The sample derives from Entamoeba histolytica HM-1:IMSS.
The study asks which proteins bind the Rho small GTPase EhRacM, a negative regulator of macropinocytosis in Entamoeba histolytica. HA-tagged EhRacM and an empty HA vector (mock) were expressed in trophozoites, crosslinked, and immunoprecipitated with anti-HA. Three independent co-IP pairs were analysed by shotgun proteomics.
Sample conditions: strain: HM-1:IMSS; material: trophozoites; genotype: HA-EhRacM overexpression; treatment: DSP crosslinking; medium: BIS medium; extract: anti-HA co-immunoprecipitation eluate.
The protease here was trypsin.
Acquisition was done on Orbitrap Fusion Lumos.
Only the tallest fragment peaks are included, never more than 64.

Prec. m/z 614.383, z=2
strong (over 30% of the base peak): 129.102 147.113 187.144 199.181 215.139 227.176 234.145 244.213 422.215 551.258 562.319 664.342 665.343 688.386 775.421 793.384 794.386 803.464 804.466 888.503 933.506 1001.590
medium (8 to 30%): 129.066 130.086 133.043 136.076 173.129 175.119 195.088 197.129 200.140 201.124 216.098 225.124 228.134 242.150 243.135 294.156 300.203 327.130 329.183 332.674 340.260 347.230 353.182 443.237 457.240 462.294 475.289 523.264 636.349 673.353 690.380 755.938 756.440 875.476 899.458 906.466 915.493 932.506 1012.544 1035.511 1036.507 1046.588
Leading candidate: LIILSPETLTK [99%]
Modified residues: none
Molecular formula: C57H102N12O17
Theoretical neutral mass: 1226.7486 Da
Cleavages seen: 6 of 10
Protein: Protein kinase, putative (EHI_188110, C4M185)
Organism: Entamoeba histolytica
Precursor neutral mass: 1226.751 Da
Assignments: y1-18 (129.102); y1-17 (130.086); y1 (147.113); a2 (199.181); b2 (227.176); b3 (340.260); y4 (462.294); y6 (688.386); y7 (775.421); y8 (888.503); y9 (1001.590)